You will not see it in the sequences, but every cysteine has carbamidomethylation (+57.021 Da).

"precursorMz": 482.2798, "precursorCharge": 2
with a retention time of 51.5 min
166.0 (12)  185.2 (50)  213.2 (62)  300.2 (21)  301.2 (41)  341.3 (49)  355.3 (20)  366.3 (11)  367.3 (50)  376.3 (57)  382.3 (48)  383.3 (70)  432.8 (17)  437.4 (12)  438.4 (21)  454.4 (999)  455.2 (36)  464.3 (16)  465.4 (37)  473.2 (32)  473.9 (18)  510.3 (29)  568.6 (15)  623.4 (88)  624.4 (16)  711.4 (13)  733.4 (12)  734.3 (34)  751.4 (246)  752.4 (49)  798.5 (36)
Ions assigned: 382.3 y3 +ESF, 510.3 y4 +K, 623.4 y5 +L, 751.4 y6 +Q, 376.3 y6^2, 213.2 b2 +VI, 341.3 b3 +Q, 454.4 b4 +L, 798.5 b7 +KES, 733.4 y6-H2O, 734.3 y6-NH3, 185.2 a2, 624.4 y5+i, 752.4 y6+i
Likeliest peptide: VIQLKESF (confidence 99%)
Calculated monoisotopic mass: 962.5437 Da | Cleavages seen: 5 of 7 | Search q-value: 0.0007 | Source protein: Olfactomedin-4 (OLFM4, Q6UX06) | Position in protein: 170-177 | Order taken from the database: V1-I2, E6-S7

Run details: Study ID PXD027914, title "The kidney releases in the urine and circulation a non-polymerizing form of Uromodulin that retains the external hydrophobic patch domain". Origin (species): Homo sapiens. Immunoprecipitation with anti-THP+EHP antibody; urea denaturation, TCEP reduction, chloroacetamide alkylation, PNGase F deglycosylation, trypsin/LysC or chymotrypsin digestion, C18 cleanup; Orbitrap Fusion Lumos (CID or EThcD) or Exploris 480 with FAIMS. The protease used was chymotrypsin. Fragmentation = CID. Fragments were measured at unit resolution, so match them within 0.5 m/z.